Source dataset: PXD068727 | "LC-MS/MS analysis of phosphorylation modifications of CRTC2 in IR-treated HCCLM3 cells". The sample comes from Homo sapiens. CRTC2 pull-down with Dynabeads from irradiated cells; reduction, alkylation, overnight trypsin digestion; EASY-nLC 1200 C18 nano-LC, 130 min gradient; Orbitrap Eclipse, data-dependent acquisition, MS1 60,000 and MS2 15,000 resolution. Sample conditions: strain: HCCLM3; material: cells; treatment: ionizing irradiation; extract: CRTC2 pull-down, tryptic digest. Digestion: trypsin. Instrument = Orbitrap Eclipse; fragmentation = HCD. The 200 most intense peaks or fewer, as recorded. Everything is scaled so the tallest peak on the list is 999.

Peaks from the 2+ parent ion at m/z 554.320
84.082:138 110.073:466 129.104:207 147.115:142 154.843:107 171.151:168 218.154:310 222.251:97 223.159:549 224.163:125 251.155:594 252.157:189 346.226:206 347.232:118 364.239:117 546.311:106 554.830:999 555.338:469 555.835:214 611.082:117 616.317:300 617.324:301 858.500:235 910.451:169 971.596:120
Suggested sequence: HLLKPWDAK
Confidence in the match: confident, 99%
Modifications: none
Elemental formula: C53H82N14O12
Theoretical neutral mass: 1106.6237 Da
Matched intensity: 51%
Bond coverage: 5 of 8
From protein: CREB-regulated transcription coactivator 2 (CRTC2, Q53ET0)
Organism: Homo sapiens
Precursor neutral mass: 1106.625 Da
Stretches of unproven order: H1-L2, P5-D7
What each peak is:
84.082: imm K-NH3
110.073: imm H
129.104: y1-H2O
147.115: y1
218.154: y2
223.159: a2
224.163: a2 iso1
251.155: b2
252.157: b2 iso1
346.226: b3-H2O
364.239: b3
616.317: y5